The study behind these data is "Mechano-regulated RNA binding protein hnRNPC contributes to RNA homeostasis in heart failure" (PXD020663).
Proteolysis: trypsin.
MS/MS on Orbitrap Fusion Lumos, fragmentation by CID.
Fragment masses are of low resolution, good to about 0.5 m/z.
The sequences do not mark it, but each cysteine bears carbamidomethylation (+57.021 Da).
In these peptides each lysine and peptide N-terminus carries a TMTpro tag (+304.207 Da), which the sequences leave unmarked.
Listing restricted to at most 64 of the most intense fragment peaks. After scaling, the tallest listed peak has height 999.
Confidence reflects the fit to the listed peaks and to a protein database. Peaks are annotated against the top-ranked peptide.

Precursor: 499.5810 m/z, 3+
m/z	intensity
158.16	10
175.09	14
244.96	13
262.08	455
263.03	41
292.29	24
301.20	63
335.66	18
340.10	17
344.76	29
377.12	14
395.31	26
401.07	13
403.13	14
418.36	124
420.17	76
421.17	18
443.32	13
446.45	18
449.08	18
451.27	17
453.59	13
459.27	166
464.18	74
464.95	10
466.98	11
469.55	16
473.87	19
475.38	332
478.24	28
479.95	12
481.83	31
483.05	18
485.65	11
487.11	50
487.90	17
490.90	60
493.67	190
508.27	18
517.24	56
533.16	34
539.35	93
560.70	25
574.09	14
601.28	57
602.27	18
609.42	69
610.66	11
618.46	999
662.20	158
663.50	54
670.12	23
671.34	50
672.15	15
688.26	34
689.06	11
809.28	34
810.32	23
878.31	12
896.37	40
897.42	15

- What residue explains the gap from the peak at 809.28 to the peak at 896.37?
  The two peaks differ by 87.09; this matches serine (S), residue mass 87.03.

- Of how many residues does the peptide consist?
  10 residues.

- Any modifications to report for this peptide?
  No, nothing to report.

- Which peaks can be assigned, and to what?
  262.08: y2+
464.18: y4+
601.28: y5+
301.20: y5++
688.26: y6+
344.76: y6++
418.36: y7++
539.35: y9++
420.17: b1+
533.16: b2+
809.28: b4+
896.37: b5+
517.24: b6++
560.70: b7++
618.46: b8++
662.20: b9++ or b3+
493.67: precursor-H2O+++
421.17: b1+ iso1
602.27: y5+ iso1
897.42: b5+ iso1

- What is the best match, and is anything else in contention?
    DLEFSHSDSR (very high)

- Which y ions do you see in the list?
  y2, y4, y5, y6, y7 and y9.

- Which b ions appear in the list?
  b1, b2, b4, b5, b6, b7 and b8.